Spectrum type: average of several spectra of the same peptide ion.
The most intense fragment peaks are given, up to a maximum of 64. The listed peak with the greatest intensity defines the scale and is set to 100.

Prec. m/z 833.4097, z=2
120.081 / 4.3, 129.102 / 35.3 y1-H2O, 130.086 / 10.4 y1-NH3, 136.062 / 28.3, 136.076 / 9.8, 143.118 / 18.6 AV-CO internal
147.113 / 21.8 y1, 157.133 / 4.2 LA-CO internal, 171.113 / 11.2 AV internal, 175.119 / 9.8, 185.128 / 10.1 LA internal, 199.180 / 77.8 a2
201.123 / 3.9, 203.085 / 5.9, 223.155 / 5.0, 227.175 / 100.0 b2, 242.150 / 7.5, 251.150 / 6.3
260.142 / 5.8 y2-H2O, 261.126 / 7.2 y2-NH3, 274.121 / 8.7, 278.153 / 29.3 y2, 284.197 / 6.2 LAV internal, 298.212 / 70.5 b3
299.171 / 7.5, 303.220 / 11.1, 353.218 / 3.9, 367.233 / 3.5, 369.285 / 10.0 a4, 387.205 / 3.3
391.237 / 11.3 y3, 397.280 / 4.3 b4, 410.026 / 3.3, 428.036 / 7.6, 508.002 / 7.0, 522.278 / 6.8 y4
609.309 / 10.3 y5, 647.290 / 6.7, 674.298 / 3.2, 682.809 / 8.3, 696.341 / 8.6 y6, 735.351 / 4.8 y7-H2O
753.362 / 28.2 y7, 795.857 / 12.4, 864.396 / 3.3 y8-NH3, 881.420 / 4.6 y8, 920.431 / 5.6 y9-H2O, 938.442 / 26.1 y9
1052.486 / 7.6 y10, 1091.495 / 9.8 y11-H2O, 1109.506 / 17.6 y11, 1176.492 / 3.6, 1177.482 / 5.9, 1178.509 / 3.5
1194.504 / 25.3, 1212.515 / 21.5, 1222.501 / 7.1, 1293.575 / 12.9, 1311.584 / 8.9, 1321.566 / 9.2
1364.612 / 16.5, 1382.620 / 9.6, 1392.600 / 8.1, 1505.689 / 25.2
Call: ILAVC(+57.02)GNGQGSSMIMK (firm, 99%)
Chemical formula: C68H120N20O22S3
Theoretical neutral mass: 1664.8048 Da
Explained intensity: 64%
Backbone bonds with an ion: 14 of 15
Protein: Ascorbate-specific PTS system EIIB component (ulaB, P69822)
Protein positions: 5-20
Protein's organism: Escherichia coli
Order taken from the database: none

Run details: The sample was prepared from Escherichia coli. For these spectra the fragmentation method was HCD.